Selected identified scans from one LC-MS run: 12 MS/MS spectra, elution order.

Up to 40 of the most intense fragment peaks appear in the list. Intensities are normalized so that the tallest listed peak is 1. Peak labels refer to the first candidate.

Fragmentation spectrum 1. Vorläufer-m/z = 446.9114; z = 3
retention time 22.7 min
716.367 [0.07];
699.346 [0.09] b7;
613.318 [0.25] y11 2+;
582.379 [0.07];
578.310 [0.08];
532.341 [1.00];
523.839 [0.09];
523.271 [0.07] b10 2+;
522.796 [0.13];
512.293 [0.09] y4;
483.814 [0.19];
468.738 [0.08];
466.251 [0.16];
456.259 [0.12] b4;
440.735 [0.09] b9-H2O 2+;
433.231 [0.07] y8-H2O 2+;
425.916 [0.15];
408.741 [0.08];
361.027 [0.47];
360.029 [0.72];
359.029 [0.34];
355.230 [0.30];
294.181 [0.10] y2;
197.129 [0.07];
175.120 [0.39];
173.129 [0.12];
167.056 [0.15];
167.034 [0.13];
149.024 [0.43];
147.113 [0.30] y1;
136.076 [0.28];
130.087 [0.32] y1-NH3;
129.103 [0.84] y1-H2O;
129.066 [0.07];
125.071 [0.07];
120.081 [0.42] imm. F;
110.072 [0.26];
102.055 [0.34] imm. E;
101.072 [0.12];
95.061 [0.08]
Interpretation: IARDEGGKAFFK [high, 99%]
Molecular formula: C61H95N17O17
Source protein: ADP/ATP translocase 2 (SLC25A5, P05141)
Protein positions: 261-272
Order not shown by the fragments: A2-D4, E5-G7, A9-F10

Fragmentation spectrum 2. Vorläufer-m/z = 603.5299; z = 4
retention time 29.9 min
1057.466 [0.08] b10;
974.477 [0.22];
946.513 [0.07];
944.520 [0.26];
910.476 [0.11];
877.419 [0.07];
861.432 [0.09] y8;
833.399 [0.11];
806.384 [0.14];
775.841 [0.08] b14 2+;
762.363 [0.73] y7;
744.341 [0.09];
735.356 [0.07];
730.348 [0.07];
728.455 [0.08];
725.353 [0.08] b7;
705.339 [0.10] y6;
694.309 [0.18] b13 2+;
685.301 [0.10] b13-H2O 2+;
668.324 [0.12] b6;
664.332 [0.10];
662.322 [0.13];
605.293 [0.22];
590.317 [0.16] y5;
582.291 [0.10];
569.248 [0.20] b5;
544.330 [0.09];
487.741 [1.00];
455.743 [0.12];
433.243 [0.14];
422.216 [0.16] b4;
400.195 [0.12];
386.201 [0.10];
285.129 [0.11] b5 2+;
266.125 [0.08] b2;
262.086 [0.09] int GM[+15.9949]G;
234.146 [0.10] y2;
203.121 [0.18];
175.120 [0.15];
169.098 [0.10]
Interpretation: HQGVM[+15.9949]VGM[+15.9949]GQKDSYVGDEARSK [fairly high, 90%]
Molecular formula: C98H159N31O36S2
Source protein: Actin, cytoplasmic 1 (Actb, Q3UGS0)
Protein positions: 40-61
Order not shown by the fragments: H1-Q2, G3-V4, M8-Q10, K11-S13, E18-R20, S21-K22

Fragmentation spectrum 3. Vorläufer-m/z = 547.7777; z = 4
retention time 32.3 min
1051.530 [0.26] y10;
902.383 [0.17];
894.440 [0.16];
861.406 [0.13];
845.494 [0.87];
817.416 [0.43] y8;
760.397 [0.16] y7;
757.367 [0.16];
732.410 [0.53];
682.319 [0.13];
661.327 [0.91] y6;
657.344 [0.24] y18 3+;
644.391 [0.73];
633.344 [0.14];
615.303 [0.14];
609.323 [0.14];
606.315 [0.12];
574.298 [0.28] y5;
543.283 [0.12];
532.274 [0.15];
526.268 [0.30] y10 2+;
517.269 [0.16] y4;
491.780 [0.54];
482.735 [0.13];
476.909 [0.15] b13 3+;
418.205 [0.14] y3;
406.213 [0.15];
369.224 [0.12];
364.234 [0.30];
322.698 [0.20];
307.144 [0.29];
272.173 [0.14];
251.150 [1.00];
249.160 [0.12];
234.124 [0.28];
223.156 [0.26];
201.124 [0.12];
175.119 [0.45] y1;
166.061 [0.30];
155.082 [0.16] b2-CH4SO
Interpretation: AM[+15.9949]GKEDFTKIPHGVSGVQDR [fairly high, 90%]
Molecular formula: C93H150N28O31S
Order not shown by the fragments: A1-M2, G3-I10, P11-H12, Q18-D19

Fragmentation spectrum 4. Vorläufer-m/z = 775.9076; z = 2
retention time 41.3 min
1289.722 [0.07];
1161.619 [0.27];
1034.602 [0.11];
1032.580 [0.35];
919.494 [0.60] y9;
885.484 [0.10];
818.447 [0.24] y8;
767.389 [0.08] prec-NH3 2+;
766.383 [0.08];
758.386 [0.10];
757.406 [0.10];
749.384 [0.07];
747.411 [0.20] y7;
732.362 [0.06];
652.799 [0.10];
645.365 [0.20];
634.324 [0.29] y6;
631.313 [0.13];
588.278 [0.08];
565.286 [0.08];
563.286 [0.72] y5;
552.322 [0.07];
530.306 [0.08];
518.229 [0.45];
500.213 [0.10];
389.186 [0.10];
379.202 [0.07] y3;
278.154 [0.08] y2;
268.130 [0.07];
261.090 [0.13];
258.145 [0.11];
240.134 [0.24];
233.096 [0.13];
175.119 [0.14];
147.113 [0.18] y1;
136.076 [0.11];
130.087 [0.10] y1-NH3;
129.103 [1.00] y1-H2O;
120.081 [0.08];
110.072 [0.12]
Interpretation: M[+15.9949]QKEVTALAPSTMK [fairly high, 90%]
Molecular formula: C65H115N17O22S2
Source protein: Actin, cytoplasmic 1 (Actb, Q3UBP6)
Protein positions: 313-326
Order not shown by the fragments: M1-V5, P10-S11

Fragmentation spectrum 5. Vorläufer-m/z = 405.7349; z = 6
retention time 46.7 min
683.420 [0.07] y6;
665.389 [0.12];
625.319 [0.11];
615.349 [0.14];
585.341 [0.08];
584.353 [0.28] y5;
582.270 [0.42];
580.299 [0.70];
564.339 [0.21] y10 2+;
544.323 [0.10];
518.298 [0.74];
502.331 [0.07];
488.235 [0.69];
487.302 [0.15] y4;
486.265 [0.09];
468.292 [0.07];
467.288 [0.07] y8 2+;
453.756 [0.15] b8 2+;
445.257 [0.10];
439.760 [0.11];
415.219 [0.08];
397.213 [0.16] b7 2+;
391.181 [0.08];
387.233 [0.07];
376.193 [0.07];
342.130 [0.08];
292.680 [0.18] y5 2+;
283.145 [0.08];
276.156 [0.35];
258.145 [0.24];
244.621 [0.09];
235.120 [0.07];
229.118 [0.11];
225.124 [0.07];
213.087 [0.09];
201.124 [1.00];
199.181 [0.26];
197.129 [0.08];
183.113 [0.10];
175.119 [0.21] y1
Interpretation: VKLEGHELPADLPPHLVPPSKR [fairly high, 90%]
Molecular formula: C111H181N31O30
Source protein: EH domain-containing protein 1 (EHD1, Q9H4M9)
Protein positions: 510-531
Order not shown by the fragments: V1-E7, P9-L12, H15-L16, P19-K21

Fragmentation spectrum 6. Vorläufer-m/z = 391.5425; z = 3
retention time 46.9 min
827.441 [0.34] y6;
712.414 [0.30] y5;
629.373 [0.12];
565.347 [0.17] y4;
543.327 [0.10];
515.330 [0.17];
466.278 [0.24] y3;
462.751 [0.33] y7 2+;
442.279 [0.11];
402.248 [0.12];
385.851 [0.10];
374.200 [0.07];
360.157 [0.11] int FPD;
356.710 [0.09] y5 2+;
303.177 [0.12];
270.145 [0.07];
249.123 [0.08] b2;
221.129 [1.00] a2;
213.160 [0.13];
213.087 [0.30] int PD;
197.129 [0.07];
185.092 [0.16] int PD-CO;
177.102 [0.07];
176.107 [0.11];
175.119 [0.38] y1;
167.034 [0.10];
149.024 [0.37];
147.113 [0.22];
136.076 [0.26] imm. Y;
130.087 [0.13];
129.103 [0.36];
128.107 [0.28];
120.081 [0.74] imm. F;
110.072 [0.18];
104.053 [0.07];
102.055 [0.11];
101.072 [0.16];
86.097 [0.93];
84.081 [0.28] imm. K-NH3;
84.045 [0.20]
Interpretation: TFPDFVYKR [high, 99%]
Molecular formula: C57H81N13O14
Order not shown by the fragments: T1-F2, Y7-K8

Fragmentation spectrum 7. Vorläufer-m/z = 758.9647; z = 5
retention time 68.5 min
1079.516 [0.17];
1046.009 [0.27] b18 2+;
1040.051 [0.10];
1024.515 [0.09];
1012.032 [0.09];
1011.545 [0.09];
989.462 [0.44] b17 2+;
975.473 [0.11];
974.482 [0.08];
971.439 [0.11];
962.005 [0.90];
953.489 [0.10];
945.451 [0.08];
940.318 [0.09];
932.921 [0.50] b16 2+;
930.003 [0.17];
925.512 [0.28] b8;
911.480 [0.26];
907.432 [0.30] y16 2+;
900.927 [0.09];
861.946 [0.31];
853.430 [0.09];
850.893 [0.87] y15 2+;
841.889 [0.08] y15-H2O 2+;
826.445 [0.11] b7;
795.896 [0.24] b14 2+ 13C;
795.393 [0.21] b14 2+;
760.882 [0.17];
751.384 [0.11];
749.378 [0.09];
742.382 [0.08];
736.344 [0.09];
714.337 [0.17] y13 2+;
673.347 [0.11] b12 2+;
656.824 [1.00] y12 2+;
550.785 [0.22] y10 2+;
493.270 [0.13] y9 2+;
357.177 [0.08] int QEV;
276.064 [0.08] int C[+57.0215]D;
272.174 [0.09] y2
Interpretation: ALDRLQEVPHEGPM[+15.9949]C[+57.0215]DLLWSDPDDRGGWGISPR [fairly high, 90%]
Molecular formula: C163H248N48O53S2
Order not shown by the fragments: A1-E7, P9-G12, P13-M14, C15-D16, W19-S20, P22-D23, R25-S31, P32-R33

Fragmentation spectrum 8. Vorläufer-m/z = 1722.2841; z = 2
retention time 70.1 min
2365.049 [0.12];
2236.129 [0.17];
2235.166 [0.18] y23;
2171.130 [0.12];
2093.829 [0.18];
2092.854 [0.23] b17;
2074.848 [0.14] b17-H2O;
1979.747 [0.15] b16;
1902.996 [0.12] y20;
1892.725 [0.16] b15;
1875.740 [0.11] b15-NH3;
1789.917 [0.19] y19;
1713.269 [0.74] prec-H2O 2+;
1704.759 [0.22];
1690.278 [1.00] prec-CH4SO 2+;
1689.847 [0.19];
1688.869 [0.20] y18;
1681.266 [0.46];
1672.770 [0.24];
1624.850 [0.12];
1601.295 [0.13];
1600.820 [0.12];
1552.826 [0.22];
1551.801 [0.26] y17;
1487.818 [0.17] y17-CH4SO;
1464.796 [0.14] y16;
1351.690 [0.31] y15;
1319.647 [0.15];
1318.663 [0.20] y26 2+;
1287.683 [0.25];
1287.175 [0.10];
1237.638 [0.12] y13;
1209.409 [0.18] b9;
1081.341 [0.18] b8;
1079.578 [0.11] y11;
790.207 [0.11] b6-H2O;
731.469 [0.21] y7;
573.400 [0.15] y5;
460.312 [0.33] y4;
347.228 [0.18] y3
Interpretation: EC[+57.0215]ENC[+57.0215]DC[+57.0215]LQGFQLTHSLGGGTGSGM[+15.9949]GTLLISK [fairly high, 90%]
Molecular formula: C140H227N41O52S4
Order not shown by the fragments: E1-D6, C7-L8, G10-Q12, G20-T21, G22-M25, G26-T27, I30-K32

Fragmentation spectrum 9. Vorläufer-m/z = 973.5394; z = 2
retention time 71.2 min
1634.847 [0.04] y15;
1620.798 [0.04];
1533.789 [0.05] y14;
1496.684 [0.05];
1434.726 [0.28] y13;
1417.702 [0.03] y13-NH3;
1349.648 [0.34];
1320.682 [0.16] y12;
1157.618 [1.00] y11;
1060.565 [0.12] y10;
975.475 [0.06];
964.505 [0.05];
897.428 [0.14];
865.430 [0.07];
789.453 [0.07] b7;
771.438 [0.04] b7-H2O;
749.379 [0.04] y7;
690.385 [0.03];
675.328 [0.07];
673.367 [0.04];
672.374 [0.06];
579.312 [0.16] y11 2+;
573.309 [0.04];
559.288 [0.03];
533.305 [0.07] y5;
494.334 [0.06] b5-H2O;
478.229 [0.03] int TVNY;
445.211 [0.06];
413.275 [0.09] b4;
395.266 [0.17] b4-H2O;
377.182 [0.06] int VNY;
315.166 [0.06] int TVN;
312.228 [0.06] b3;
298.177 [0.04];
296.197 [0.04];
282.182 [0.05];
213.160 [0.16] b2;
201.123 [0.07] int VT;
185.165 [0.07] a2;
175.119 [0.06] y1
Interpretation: VLVTVNYPPTITDVTSAR [high, 99%]
Molecular formula: C87H144N22O28
Order not shown by the fragments: V1-L2, P9-I11, T12-D13, V14-A17

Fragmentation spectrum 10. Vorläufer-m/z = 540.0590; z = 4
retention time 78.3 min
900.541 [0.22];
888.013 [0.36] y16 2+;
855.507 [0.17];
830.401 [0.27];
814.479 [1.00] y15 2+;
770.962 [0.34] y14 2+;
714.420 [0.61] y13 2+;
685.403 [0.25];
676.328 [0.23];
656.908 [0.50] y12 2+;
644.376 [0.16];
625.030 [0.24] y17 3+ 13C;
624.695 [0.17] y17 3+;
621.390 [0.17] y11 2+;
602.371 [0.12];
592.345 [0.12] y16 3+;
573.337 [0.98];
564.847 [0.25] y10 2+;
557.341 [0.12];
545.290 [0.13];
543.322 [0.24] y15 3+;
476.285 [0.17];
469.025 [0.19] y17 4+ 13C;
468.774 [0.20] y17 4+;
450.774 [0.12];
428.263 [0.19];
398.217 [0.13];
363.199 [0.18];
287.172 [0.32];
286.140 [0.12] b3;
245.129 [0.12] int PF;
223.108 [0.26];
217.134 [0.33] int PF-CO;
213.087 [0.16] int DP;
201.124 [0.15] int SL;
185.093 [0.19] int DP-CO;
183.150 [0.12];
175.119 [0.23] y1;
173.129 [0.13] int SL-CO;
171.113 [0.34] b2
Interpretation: GIDPFSLDALSKEGIVALRR [high, 99%]
Molecular formula: C96H161N27O29
Source protein: T-complex protein 1 subunit zeta (CCT6A, P40227)
Protein positions: 296-315
Order not shown by the fragments: G1-I2, S11-R19

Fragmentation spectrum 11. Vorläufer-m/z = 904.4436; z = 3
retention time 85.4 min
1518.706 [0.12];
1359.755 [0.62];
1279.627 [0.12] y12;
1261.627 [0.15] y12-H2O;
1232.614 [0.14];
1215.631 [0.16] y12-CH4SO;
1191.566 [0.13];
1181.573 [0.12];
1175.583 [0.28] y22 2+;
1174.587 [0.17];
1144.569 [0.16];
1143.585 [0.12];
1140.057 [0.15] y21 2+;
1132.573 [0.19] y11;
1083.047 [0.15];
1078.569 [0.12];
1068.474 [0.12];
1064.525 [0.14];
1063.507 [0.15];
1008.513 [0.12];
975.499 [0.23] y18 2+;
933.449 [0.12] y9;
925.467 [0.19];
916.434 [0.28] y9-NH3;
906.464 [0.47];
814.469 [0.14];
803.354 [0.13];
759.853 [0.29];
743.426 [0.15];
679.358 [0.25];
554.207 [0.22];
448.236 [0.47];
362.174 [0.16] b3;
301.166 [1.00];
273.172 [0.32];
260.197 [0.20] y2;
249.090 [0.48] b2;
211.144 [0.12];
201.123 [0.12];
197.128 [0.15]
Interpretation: M[+15.9949]TLADDVTLDDLIM[+15.9949]AKDDLSGADIK [fairly high, 90%]
Molecular formula: C113H191N27O45S2
Source protein: 26S proteasome regulatory subunit 4 (PSMC1, P62191)
Protein positions: 372-396
Order not shown by the fragments: M1-T2, D5-V7, T8-I13, A15-K16, D17-D23, I24-K25

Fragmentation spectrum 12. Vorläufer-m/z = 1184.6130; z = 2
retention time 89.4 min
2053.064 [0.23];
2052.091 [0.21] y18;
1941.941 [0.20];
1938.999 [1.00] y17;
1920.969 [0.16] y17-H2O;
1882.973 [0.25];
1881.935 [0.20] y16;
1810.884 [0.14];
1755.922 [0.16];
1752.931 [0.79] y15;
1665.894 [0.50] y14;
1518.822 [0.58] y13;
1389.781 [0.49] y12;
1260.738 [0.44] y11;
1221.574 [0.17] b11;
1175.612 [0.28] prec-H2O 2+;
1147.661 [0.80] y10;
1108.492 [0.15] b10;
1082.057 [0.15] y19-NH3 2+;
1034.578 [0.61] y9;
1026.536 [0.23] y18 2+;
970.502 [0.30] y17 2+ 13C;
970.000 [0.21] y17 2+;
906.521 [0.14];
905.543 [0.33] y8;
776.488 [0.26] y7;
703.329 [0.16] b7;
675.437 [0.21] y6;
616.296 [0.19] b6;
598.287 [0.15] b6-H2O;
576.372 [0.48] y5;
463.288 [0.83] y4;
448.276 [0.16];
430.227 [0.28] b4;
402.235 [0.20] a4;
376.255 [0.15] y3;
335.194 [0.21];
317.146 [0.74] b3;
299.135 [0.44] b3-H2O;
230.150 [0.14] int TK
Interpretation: TSQIGESFEEILEETVISTKK [high, 99%]
Molecular formula: C103H170N24O39
Source protein: Alpha-internexin (INA, Q16352)
Protein positions: 463-483
Order not shown by the fragments: T1-Q3, T19-K21

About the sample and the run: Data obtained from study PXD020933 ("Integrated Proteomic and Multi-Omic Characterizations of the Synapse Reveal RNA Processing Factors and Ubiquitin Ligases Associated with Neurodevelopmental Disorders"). Species listed for the study: Homo sapiens and Mus musculus. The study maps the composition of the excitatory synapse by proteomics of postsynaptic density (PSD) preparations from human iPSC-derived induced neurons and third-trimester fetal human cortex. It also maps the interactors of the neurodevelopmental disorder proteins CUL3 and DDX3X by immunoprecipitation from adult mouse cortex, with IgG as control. Experimental condition: strain: hiPSC-derived induced neurons; material: induced neurons; time: 3 weeks; extract: postsynaptic density fraction. Digestion: trypsin. The peptide ions were fragmented by HCD; the mass spectrometer was Q Exactive.